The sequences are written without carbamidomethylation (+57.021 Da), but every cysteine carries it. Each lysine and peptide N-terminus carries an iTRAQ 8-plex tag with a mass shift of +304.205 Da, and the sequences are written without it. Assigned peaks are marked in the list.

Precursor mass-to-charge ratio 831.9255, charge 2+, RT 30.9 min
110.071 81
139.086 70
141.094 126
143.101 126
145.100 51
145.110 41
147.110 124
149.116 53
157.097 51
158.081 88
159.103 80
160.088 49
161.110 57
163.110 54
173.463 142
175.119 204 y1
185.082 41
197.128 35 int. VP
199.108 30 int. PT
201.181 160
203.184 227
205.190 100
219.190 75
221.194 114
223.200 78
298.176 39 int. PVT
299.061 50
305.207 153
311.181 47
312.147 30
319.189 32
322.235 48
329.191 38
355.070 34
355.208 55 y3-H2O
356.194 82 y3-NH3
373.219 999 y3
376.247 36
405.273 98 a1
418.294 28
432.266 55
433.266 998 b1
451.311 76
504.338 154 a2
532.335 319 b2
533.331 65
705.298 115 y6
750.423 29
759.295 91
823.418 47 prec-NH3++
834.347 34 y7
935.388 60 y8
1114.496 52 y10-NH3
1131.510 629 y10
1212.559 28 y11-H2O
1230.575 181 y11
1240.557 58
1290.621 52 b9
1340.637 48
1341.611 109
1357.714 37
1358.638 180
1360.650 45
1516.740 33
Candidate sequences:
#1 QVPVTEGCDPTR (confident)
Theoretical neutral mass: 1661.8350 Da | Explained intensity: 56% | Residues whose order the peaks leave open: P3-V4, G7-D9, P10-T11

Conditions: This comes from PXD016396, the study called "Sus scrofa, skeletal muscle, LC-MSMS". The biological material was derived from Sus scrofa domesticus. Recorded for this sample: run type: fraction series; strain: Duroc x Landrace x Large White crossbred; material: longissimus dorsi skeletal muscle; multiplexed diets: control (1.31% lysine), lysine deficiency (0.83% lysine), lysine rescue, pooled reference; fraction: 8. For digestion, trypsin was used. Spectra from Orbitrap Fusion, fragmentation method HCD.